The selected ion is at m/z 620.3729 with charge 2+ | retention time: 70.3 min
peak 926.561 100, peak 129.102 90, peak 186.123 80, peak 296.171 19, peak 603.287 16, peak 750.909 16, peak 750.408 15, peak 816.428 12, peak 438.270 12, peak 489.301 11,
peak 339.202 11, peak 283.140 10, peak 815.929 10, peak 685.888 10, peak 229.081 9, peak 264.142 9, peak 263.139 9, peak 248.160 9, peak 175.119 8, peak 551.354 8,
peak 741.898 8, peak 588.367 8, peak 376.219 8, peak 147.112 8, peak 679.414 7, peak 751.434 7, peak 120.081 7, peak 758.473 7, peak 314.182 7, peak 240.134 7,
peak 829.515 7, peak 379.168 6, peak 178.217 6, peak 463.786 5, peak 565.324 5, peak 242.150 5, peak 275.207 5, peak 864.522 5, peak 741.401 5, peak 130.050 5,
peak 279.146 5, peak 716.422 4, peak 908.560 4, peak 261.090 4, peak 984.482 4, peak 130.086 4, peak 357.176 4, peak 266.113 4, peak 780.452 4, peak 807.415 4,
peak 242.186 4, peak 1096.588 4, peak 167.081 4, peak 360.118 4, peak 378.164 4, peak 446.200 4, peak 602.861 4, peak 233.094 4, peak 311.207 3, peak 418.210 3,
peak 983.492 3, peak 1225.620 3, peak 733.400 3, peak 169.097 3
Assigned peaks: y1 147.11 | y2 248.16 | y3 376.22 | y4 489.30 | y5 588.37 | y7 758.47 | y8 829.52 | y9 926.56 | y9²⁺ 463.79 | b4 314.18 | b9 751.43 | b10 864.52 | y1-H2O 129.10 | y1-NH3 130.09 | y9-H2O 908.56 | b4-H2O 296.17 | int(PAA) 240.13 | int(AAV) 242.15 | int(PAAV) 339.20 | int(PAAVV) 438.27 | int(PAAVVL) 551.35
Sequences that fit:
- GAGKPAAVVLQTK - 99%
Precursor mass error: -2.8 ppm; Intensity explained: 50%; Bond coverage: 8 of 12; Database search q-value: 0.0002; Source protein: Neutral alpha-glucosidase AB (GANAB, Q14697); Organism: Homo sapiens

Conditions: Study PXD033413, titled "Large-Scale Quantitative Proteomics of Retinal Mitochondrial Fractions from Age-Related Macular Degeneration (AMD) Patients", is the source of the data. Source organism: Homo sapiens. Experimental condition: material: retinal pigment epithelium, organelle-enriched fraction; clinical group: early AMD (Minnesota Grading System stage 2). Cleavage enzyme: trypsin. What were the spectra measured on? Orbitrap Fusion Lumos.